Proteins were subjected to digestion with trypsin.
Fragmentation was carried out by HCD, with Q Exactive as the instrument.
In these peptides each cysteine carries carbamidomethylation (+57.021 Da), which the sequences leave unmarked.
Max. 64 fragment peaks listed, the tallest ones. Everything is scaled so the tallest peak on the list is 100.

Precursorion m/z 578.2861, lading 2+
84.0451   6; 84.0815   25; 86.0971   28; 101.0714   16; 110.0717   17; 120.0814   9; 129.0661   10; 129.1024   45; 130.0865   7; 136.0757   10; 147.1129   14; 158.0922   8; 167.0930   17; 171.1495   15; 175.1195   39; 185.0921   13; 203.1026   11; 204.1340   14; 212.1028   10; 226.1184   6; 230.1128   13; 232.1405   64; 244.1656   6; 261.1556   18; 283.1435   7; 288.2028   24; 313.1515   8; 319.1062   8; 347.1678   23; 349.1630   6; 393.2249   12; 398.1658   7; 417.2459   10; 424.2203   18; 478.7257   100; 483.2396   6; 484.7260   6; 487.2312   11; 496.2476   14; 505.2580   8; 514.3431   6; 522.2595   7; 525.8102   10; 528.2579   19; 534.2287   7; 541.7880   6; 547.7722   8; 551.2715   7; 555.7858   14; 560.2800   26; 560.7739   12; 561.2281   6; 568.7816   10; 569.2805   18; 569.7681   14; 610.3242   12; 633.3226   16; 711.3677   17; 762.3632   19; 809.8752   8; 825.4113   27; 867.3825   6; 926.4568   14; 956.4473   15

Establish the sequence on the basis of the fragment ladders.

Since the precursor at m/z 578.2861 has charge 2+, its neutral mass is 1154.558 Da.

The y ions, taken from the C-terminus, build up from water plus a proton (19.018):
y1 147.1129: +128.0951 = K
y2 204.1340: +57.0211 = G
y3 261.1556: +57.0216 = G
y4 424.2203: +163.0647 = Y
y6 610.3242: +186.1039 = a gap that may be S + V (this step gives no order)
y7 711.3677: +101.0435 = T
y8 825.4113: +114.0436 = N
y9 926.4568: +101.0455 = T
End of the y ladder to MH+: 229.11 = a gap that may be Q + T (this step gives no order)

The b series is read from the N-terminus and starts from a proton (1.007):
b 129.0661: +128.0588 = a gap that may be Q, or A + G (this step gives no order)
b 230.1128: +101.0467 = T

Combined: (128.0588 Da)TTNT(186.1039 Da)YGGK. These steps give only the mass of each gap.

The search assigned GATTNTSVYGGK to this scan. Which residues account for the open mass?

128.0588 Da is GA, whose residues add up to 128.059.
186.1039 Da is SV, whose residues add up to 186.100.
Peptide mass: 1154.557 Da (calculated).

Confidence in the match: high, 99%
Annotation: 147.11 -> y_1+, 204.13 -> y_2+, 261.16 -> y_3+, 424.22 -> y_4+, 610.32 -> y_6+, 711.37 -> y_7+, 825.41 -> y_8+, 926.46 -> y_9+, 129.07 -> b_2+, 230.11 -> b_3+, 129.10 -> y_1-H2O+, 130.09 -> y_1-NH3+, 212.10 -> b_3-H2O+, 313.15 -> b_4-H2O+, 101.07 -> a_2+, 569.28 -> p-H2O++, 569.77 -> p-NH3++, 84.08 -> imm(K-NH3), 136.08 -> imm(Y)